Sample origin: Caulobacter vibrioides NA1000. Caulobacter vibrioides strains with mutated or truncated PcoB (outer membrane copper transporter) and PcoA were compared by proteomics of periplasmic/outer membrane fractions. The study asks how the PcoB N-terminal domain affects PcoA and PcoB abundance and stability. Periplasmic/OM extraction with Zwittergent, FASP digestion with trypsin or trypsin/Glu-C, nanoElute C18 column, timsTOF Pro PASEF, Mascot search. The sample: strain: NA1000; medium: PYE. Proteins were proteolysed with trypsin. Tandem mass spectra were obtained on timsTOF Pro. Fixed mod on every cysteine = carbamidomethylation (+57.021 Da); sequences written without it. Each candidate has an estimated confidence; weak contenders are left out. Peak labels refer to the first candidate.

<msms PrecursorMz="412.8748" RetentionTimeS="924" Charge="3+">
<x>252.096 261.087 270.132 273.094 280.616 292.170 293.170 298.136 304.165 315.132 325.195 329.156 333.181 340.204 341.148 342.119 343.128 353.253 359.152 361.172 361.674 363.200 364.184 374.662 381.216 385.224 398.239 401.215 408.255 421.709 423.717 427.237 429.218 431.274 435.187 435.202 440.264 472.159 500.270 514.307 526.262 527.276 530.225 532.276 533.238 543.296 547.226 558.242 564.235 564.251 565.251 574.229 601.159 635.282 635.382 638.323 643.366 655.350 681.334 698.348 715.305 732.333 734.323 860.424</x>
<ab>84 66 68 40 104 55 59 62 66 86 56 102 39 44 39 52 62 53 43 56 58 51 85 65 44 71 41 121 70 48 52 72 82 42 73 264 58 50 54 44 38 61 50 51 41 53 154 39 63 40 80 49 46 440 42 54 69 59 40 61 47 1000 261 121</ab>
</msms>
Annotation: 304.165 -> y2, 435.202 -> y3, 564.251 -> y4, 635.282 -> y5, 732.333 -> y6, 860.424 -> y7, 547.226 -> y4-NH3, 715.305 -> y6-NH3, 421.709 -> y7-H2O^2, 655.350 -> b6-H2O
Candidate: NVYKPAEMER - confident, 99%
Modified residues: none | Formula: C53H85N15O17S | Precursor error: +4.6 ppm | Bonds covered: 6 of 9 | From protein: UDP-glucose 6-dehydrogenase (CCNA_02464, A0A0H3C951) | Measured neutral mass: 1235.603 Da | Residues whose order the peaks leave open: N1-Y3, E9-R10